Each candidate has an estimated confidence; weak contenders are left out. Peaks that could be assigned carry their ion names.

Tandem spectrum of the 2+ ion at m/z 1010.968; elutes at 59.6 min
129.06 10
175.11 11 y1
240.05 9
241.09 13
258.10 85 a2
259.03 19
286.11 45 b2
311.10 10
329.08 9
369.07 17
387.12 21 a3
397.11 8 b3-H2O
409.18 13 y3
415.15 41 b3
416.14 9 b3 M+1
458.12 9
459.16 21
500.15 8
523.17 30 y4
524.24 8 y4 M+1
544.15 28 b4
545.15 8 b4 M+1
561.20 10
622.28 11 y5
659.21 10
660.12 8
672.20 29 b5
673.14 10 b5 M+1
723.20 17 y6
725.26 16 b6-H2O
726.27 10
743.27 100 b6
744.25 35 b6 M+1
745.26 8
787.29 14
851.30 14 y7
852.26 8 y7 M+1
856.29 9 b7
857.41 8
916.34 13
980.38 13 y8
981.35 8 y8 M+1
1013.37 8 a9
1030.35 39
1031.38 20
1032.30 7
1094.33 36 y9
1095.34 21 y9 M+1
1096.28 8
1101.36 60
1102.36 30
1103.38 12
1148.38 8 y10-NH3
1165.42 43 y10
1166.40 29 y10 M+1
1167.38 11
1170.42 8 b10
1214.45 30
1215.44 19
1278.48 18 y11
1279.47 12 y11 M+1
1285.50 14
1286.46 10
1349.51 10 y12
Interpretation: (+57.02)-DLEEQALANEQTVNSM(+15.99)R, probability 45%; D(+57.02)LEEQALANEQTVNSM(+15.99)R, probability 30%; anything else, probability 25%
The site of the modification is ambiguous.
Precursor neutral mass: 2019.921 Da

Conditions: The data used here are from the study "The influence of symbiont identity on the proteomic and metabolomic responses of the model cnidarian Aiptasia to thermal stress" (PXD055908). The sample under study is from Exaiptasia diaphana. Sample conditions: material: host tissue fraction (symbionts removed). Proteolysis: trypsin. Instrument: Orbitrap Fusion Lumos, HCD. Fragments were measured at unit resolution, so match them within 0.5 m/z.